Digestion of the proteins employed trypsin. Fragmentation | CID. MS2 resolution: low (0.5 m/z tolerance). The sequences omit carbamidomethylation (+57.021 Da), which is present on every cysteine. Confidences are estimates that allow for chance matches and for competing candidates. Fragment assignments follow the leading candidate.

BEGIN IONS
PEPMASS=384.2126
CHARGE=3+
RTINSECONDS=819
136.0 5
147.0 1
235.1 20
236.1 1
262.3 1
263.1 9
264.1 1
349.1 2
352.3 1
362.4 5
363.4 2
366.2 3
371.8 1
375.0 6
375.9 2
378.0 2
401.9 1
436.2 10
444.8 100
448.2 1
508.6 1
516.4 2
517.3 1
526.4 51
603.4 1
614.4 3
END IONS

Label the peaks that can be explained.
y8^2+: 444.8
y9^2+ +Y: 526.4
b2 +VY: 263.1
a2: 235.1
Imm-Y: 136.0

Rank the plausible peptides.
1. VYQGRVVSDK (99%)